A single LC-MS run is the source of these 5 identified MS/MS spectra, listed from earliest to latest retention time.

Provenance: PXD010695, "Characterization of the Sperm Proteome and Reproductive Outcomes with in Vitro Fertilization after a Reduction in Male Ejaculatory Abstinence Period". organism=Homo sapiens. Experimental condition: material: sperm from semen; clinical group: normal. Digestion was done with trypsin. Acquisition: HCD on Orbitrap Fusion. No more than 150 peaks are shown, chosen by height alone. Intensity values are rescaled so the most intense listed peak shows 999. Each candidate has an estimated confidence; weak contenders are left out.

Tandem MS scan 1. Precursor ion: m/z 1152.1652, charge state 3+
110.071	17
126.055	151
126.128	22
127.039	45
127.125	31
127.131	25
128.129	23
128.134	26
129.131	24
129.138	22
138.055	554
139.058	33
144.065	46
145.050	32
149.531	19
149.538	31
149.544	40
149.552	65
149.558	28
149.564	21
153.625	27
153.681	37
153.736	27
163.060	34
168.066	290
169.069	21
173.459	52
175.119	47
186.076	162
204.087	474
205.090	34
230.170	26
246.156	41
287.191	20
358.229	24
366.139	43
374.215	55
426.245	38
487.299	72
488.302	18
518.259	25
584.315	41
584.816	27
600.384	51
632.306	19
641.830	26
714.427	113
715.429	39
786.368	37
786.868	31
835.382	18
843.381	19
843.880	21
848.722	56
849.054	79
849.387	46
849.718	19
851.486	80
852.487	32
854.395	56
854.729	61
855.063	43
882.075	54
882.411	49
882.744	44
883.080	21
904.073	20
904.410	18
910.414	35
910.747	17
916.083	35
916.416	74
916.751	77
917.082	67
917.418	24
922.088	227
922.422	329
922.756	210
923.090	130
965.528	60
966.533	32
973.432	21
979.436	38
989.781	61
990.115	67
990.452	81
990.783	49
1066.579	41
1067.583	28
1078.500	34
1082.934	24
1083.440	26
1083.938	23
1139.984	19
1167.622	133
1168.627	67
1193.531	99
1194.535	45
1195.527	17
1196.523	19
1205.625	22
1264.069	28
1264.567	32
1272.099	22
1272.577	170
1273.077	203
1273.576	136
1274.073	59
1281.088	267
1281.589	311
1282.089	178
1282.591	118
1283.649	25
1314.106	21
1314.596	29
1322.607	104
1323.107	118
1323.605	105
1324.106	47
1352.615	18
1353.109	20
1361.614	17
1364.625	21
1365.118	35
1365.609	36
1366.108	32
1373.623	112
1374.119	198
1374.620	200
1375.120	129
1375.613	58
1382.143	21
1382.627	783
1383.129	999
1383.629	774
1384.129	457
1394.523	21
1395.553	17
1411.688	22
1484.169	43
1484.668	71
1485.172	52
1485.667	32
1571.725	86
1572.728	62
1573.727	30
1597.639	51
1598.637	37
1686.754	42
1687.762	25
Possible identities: {"[TMT6plex]-GAC[Carbamidomethyl]N[Glycan:HexNAc2Hex3]GSVDC[Carbamidomethyl]EDTTNHNILQAR picked at isotope +1": "fairly confident, 90%"}
Formula: C132[13C]4H222N35[15N]O64S2; Backbone bonds with an ion: 18 of 20; From protein: Zona pellucida-binding protein 2 (ZPBP2, Q6X784); Residues the ladder does not order: G5-V7
Fragment assignments: 1383.13 = Y1²⁺ 13C, 1382.63 = Y1²⁺, 1383.63 = Y1²⁺ 13C2, 138.06 = HexNAc fragment, 204.09 = HexNAc, 1384.13 = Y1²⁺ 13C3, 922.42 = Y1³⁺ 13C, 1281.59 = Y0²⁺ 13C, 168.07 = HexNAc-2H2O, 1281.09 = Y0²⁺, 922.09 = Y1³⁺, 922.76 = Y1³⁺ 13C2, 1282.09 = Y0²⁺ 13C2, 186.08 = HexNAc-H2O, 1167.62 = y10, 923.09 = Y1³⁺ 13C3, 1282.59 = Y0²⁺ 13C3, 714.43 = y6, 1571.73 = y13, 990.45 = Y2³⁺ 13C2, 851.49 = y7, 487.30 = y4, 1484.67 = Y2²⁺ 13C, 1168.63 = y10 13C, 990.12 = Y2³⁺ 13C, 1572.73 = y13 13C, 989.78 = Y2³⁺, 854.73 = Y0³⁺ 13C, 965.53 = y8, 854.40 = Y0³⁺, 374.22 = y3, 1485.17 = Y2²⁺ 13C2, 600.38 = y5, 990.78 = Y2³⁺ 13C3, 175.12 = y1, 144.07 = HexNAc fragment, 1484.17 = Y2²⁺, 366.14 = HexHexNAc, 855.06 = Y0³⁺ 13C2, 1686.75 = y14, 246.16 = y2, 1066.58 = y9, 584.32 = y10²⁺, 715.43 = y6 13C, 426.25 = y7²⁺, 786.37 = y13²⁺, 205.09 = HexNAc 13C, 139.06 = HexNAc fragment 13C, 1485.67 = Y2²⁺ 13C3, 966.53 = y8 13C, 852.49 = y7 13C, 127.13 = reporter, 786.87 = y13²⁺ 13C, 1573.73 = y13 13C2, 1067.58 = y9 13C, 584.82 = y10²⁺ 13C, 230.17 = tag ion, 641.83 = y11²⁺, 128.13 = reporter, 1687.76 = y14 13C, 518.26 = b3, 127.13 = reporter, 129.13 = reporter, 358.23 = b2, 128.13 = reporter, 129.14 = reporter, 1411.69 = y12, 126.13 = reporter, 169.07 = HexNAc-2H2O 13C, 973.43 = b8-NH3, 287.19 = b1, 632.31 = b4, 488.30 = y4 13C, 110.07 = immonium H

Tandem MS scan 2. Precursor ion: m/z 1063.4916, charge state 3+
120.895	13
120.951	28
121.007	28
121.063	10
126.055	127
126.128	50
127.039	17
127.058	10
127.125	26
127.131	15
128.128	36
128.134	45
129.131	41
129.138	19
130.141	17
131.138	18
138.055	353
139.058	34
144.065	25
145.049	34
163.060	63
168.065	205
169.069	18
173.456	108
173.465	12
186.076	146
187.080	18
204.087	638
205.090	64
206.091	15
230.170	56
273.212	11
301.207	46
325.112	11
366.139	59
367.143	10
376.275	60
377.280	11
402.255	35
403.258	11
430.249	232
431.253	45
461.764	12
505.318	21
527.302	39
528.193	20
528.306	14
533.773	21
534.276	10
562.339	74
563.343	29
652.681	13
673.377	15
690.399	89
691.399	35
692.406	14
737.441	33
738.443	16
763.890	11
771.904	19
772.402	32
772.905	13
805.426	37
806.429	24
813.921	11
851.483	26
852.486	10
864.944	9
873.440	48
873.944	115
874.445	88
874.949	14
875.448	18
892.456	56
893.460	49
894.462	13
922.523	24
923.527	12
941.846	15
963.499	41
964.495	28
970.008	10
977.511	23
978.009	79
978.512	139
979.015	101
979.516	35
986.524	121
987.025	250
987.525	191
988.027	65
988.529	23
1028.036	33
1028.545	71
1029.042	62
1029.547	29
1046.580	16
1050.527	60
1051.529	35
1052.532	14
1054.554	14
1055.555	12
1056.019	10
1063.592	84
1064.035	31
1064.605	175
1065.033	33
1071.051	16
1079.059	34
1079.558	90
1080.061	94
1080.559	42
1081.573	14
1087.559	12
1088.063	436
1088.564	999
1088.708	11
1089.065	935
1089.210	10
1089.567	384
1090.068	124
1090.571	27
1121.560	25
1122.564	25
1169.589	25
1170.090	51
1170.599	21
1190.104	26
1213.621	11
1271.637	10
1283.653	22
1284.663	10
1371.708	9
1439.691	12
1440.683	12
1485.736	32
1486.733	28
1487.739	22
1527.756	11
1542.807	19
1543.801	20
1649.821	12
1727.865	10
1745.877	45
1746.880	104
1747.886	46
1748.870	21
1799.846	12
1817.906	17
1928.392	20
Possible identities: {"[TMT6plex]-AEPPLN[Glycan:HexNAc2Hex5]ASASDQGEK[TMT6plex]": "fairly confident, 90%"}
Formula: C124[13C]8H216N22[15N]2O65; Backbone bonds with an ion: 13 of 14; From protein: Hypoxia up-regulated protein 1 (HYOU1, Q9Y4L1); Residues the ladder does not order: P4-L5
Fragment assignments: 1088.56 = Y1²⁺ 13C, 1089.07 = Y1²⁺ 13C2, 204.09 = HexNAc, 1088.06 = Y1²⁺, 1089.57 = Y1²⁺ 13C3, 138.06 = HexNAc fragment, 987.03 = Y0²⁺ 13C, 430.25 = b2, 168.07 = HexNAc-2H2O, 987.53 = Y0²⁺ 13C2, 186.08 = HexNAc-H2O, 986.52 = Y0²⁺, 690.40 = y4, 562.34 = y3, 988.03 = Y0²⁺ 13C3, 205.09 = HexNAc 13C, 376.28 = y1, 1050.53 = y8, 366.14 = HexHexNAc, 892.46 = y6, 230.17 = tag ion, 126.13 = reporter, 893.46 = y6 13C, 301.21 = b1, 128.13 = reporter, 431.25 = b2 13C, 963.50 = y7, 129.13 = reporter, 527.30 = b3, 805.43 = y5, 128.13 = reporter, 402.26 = a2, 691.40 = y4 13C, 1051.53 = y8 13C, 139.06 = HexNAc fragment 13C, 737.44 = b5, 772.40 = y13²⁺ 13C, 563.34 = y3 13C, 964.50 = y7 13C, 127.13 = reporter, 851.48 = b6, 1121.56 = y9, 144.07 = HexNAc fragment, 1122.56 = y9 13C, 922.52 = b7, 806.43 = y5 13C, 505.32 = y2, 528.19 = Hex2HexNAc, 1543.80 = y13 13C, 1542.81 = y13, 771.90 = y13²⁺, 129.14 = reporter, 169.07 = HexNAc-2H2O 13C, 131.14 = reporter, 187.08 = HexNAc-H2O 13C, 130.14 = reporter, 738.44 = b5 13C, 206.09 = HexNAc 13C2, 673.38 = y4-NH3, 127.13 = reporter, 1052.53 = y8 13C2, 528.31 = b3 13C, 692.41 = y4 13C2, 772.91 = y13²⁺ 13C2, 894.46 = y6 13C2, 923.53 = b7 13C, 273.21 = a1, 403.26 = a2 13C, 377.28 = y1 13C, 852.49 = b6 13C, 367.14 = HexHexNAc 13C

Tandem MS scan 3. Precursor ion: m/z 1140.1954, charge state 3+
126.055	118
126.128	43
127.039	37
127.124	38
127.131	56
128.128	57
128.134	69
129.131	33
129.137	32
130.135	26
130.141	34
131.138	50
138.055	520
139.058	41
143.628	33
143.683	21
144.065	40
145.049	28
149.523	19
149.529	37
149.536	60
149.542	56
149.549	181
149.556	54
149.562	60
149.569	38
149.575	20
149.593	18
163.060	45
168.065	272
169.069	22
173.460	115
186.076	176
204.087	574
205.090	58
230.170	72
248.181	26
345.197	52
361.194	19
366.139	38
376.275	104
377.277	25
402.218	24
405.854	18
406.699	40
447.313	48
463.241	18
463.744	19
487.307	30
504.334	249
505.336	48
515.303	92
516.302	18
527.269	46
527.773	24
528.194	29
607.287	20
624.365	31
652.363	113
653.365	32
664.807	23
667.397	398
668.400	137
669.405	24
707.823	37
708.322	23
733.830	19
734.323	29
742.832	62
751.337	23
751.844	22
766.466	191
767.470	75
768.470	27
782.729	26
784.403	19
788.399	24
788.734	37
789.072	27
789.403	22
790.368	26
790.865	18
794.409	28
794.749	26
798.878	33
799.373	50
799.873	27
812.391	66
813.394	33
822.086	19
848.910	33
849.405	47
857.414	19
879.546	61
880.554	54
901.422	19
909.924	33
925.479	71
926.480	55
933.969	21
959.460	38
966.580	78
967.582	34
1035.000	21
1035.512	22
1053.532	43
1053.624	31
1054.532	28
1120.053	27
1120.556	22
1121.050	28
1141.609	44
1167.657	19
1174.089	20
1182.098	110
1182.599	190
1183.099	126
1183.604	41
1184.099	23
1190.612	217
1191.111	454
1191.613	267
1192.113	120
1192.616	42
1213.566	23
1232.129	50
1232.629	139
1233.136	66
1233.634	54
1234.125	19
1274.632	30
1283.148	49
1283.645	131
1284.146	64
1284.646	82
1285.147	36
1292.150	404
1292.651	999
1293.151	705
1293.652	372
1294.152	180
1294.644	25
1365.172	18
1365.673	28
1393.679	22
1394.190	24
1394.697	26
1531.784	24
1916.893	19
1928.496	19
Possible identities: {"[TMT6plex]-DGIHC[Carbamidomethyl]LQC[Carbamidomethyl]N[Glycan:HexNAc2Hex3Fuc1]SSLVYGAK[TMT6plex]": "fairly confident, 90%"}
Formula: C136[13C]8H234N28[15N]2O60S2; Backbone bonds with an ion: 15 of 16; From protein: Zona pellucida-binding protein 1 (ZPBP, Q9BS86); Residues the ladder does not order: N9-S10
Fragment assignments: 1292.65 = Y1²⁺ 13C, 1293.15 = Y1²⁺ 13C2, 204.09 = HexNAc, 138.06 = HexNAc fragment, 1191.11 = Y0²⁺ 13C, 1292.15 = Y1²⁺, 667.40 = y4, 1293.65 = Y1²⁺ 13C3, 168.07 = HexNAc-2H2O, 1191.61 = Y0²⁺ 13C2, 504.33 = y3, 1190.61 = Y0²⁺, 766.47 = y5, 186.08 = HexNAc-H2O, 668.40 = y4 13C, 1192.11 = Y0²⁺ 13C3, 652.36 = b4, 376.28 = y1, 515.30 = b3, 966.58 = y7, 767.47 = y5 13C, 230.17 = tag ion, 925.48 = b6, 128.13 = reporter, 812.39 = b5, 742.83 = b11-NH3²⁺, 879.55 = y6, 205.09 = HexNAc 13C, 128.13 = reporter, 127.13 = reporter, 926.48 = b6 13C, 880.55 = y6 13C, 345.20 = b1, 131.14 = reporter, 799.37 = b12-NH3²⁺, 505.34 = y3 13C, 447.31 = y2, 849.41 = b13-NH3²⁺ 13C, 527.27 = b7²⁺, 1053.53 = b7, 126.13 = reporter, 139.06 = HexNAc fragment 13C, 144.07 = HexNAc fragment, 406.70 = b5²⁺, 366.14 = HexHexNAc, 127.12 = reporter, 707.82 = b10²⁺, 130.14 = reporter, 967.58 = y7 13C, 129.13 = reporter, 798.88 = b12-H2O²⁺, 813.39 = b5 13C, 848.91 = b13-NH3²⁺, 653.37 = b4 13C, 129.14 = reporter, 624.37 = a4, 487.31 = a3, 528.19 = Hex2HexNAc, 1054.53 = b7 13C, 1365.67 = Y1+Fuc²⁺ 13C, 768.47 = y5 13C2, 799.87 = b12-NH3²⁺ 13C, 130.14 = reporter, 1394.70 = Y2²⁺ 13C2, 377.28 = y1 13C, 402.22 = b2, 527.77 = b7²⁺ 13C, 669.41 = y4 13C2, 1394.19 = Y2²⁺ 13C, 708.32 = b10²⁺ 13C, 751.34 = b11²⁺, 1213.57 = b8, 169.07 = HexNAc-2H2O 13C, 1393.68 = Y2²⁺, 751.84 = b11²⁺ 13C, 607.29 = b8²⁺, 463.74 = b6²⁺ 13C, 857.41 = b13²⁺, 1167.66 = y9, 1916.89 = b15-NH3, 1365.17 = Y1+Fuc²⁺, 516.30 = b3 13C, 463.24 = b6²⁺

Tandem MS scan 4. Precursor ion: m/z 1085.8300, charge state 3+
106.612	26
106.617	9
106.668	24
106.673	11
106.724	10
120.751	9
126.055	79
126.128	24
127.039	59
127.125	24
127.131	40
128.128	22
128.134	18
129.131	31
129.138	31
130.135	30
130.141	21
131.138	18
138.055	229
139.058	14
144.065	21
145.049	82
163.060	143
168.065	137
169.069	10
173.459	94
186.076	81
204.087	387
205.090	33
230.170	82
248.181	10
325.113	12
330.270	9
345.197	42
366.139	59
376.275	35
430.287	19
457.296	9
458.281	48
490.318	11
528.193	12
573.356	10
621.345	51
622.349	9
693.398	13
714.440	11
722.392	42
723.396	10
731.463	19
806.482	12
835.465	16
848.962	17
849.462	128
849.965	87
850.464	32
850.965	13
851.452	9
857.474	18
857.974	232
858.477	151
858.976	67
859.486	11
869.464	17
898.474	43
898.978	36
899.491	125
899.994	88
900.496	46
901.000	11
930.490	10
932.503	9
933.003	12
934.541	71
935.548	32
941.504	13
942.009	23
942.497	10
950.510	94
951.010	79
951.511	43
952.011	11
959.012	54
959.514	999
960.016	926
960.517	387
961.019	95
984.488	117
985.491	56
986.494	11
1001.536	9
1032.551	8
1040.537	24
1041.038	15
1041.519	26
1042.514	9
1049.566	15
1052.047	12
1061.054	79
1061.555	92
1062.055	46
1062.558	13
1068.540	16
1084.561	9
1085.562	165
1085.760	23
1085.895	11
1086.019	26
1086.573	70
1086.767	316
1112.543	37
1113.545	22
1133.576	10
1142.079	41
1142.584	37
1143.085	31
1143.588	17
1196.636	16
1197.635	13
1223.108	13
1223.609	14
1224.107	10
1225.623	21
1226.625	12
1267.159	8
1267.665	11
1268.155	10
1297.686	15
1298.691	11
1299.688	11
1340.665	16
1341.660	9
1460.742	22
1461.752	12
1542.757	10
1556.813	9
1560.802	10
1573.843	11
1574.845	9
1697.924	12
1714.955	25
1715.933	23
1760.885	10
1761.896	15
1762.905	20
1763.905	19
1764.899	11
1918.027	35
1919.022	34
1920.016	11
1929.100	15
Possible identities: {"[TMT6plex]-DIYTFDGALN[Glycan:HexNAc2Hex7]K[TMT6plex]": "fairly confident, 90%"}
Formula: C131[13C]8H221N17[15N]2O68; Backbone bonds with an ion: 10 of 10; From protein: Leukocyte surface antigen CD47 (CD47, Q08722); Residues the ladder does not order: none
Fragment assignments: 959.51 = Y1²⁺, 960.02 = Y1²⁺ 13C, 960.52 = Y1²⁺ 13C2, 204.09 = HexNAc, 857.97 = Y0²⁺, 138.06 = HexNAc fragment, 858.48 = Y0²⁺ 13C, 168.07 = HexNAc-2H2O, 984.49 = b6, 961.02 = Y1²⁺ 13C3, 1061.56 = Y2²⁺ 13C, 230.17 = tag ion, 186.08 = HexNAc-H2O, 1061.05 = Y2²⁺, 858.98 = Y0²⁺ 13C2, 366.14 = HexHexNAc, 985.49 = b6 13C, 621.35 = b3, 458.28 = b2, 1062.06 = Y2²⁺ 13C2, 345.20 = b1, 722.39 = b4, 1142.08 = Y3²⁺, 127.13 = reporter, 1142.58 = Y3²⁺ 13C, 1112.54 = b8, 376.28 = y1, 1918.03 = Y1, 1919.02 = Y1 13C, 205.09 = HexNAc 13C, 129.13 = reporter, 129.14 = reporter, 1143.09 = Y3²⁺ 13C2, 130.14 = reporter, 1041.52 = b7, 1714.96 = Y0, 126.13 = reporter, 127.13 = reporter, 1113.55 = b8 13C, 128.13 = reporter, 1225.62 = b9, 130.14 = reporter, 144.07 = HexNAc fragment, 731.46 = y5, 430.29 = a2, 131.14 = reporter, 128.13 = reporter, 1143.59 = Y3²⁺ 13C3, 869.46 = b5, 1223.61 = Y4²⁺ 13C, 139.06 = HexNAc fragment 13C, 1223.11 = Y4²⁺, 1197.64 = a9, 1062.56 = Y2²⁺ 13C3, 1226.63 = b9 13C, 528.19 = Hex2HexNAc, 986.49 = b6 13C2, 490.32 = y2, 1920.02 = Y1 13C2, 714.44 = y5-NH3, 723.40 = b4 13C, 1224.11 = Y4²⁺ 13C2, 169.07 = HexNAc-2H2O 13C, 1042.51 = b7 13C, 622.35 = b3 13C

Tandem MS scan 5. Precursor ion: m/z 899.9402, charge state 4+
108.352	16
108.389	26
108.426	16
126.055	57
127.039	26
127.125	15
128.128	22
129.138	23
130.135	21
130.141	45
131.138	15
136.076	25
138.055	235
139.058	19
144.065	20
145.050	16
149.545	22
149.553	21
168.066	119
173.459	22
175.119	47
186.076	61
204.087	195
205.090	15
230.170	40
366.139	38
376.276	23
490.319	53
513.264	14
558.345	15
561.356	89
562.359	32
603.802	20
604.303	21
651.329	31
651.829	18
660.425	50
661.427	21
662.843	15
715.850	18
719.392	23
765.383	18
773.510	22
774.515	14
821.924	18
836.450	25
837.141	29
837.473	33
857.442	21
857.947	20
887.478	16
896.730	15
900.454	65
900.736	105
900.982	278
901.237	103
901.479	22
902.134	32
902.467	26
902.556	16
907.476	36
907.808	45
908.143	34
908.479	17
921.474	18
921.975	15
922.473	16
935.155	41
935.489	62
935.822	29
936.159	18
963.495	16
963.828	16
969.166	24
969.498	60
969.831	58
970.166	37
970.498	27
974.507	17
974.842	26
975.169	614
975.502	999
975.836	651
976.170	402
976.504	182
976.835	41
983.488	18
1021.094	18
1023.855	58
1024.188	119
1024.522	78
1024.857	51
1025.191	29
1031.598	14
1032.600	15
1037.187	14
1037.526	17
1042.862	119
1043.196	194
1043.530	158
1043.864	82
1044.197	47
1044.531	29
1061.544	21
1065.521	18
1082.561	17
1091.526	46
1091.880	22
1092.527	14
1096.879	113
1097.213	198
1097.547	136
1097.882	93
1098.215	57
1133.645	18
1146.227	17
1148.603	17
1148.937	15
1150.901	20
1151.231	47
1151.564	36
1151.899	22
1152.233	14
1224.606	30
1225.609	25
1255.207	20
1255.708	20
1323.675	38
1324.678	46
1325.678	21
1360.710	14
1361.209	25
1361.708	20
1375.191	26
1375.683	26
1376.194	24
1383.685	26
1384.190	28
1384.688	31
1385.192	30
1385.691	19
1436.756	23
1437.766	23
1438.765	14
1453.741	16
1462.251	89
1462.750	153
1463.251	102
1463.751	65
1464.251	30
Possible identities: {"[TMT6plex]-TN[Glycan:HexNAc2Hex2Fuc1]STFVQALVEHVK[TMT6plex]EEC[Carbamidomethyl]DR": "fairly confident, 90%"}
Formula: C145[13C]8H248N32[15N]2O62S; Backbone bonds with an ion: 8 of 18; From protein: Prosaposin (PSAP, P07602); Residues the ladder does not order: T1-V6, H12-V13, K14-D18
Fragment assignments: 975.50 = Y1³⁺ 13C, 975.84 = Y1³⁺ 13C2, 975.17 = Y1³⁺, 976.17 = Y1³⁺ 13C3, 138.06 = HexNAc fragment, 1097.21 = Y3³⁺ 13C, 204.09 = HexNAc, 1043.20 = Y2³⁺ 13C, 1043.53 = Y2³⁺ 13C2, 1462.75 = Y1²⁺ 13C, 1097.55 = Y3³⁺ 13C2, 1024.19 = Y1+Fuc³⁺ 13C, 1042.86 = Y2³⁺, 168.07 = HexNAc-2H2O, 1096.88 = Y3³⁺, 1463.25 = Y1²⁺ 13C2, 1097.88 = Y3³⁺ 13C3, 1462.25 = Y1²⁺, 1043.86 = Y2³⁺ 13C3, 1024.52 = Y1+Fuc³⁺ 13C2, 1463.75 = Y1²⁺ 13C3, 186.08 = HexNAc-H2O, 1023.86 = Y1+Fuc³⁺, 1024.86 = Y1+Fuc³⁺ 13C3, 175.12 = y1, 1151.23 = Y4³⁺ 13C, 907.81 = Y0³⁺ 13C, 130.14 = reporter, 230.17 = tag ion, 366.14 = HexHexNAc, 1151.56 = Y4³⁺ 13C2, 907.48 = Y0³⁺, 908.14 = Y0³⁺ 13C2, 651.33 = y8²⁺, 1361.21 = Y0²⁺ 13C, 129.14 = reporter, 128.13 = reporter, 1151.90 = Y4³⁺ 13C3, 130.14 = reporter, 1061.54 = b8-NH3, 857.44 = y12²⁺, 1361.71 = Y0²⁺ 13C2, 144.07 = HexNAc fragment, 1150.90 = Y4³⁺, 857.95 = y12²⁺ 13C, 139.06 = HexNAc fragment 13C, 715.85 = y9²⁺, 921.47 = y13²⁺, 651.83 = y8²⁺ 13C, 1065.52 = y6, 765.38 = y10²⁺, 821.92 = y11²⁺, 908.48 = Y0³⁺ 13C3, 922.47 = y13²⁺ 13C2, 921.98 = y13²⁺ 13C, 131.14 = reporter, 127.13 = reporter, 205.09 = HexNAc 13C, 1360.71 = Y0²⁺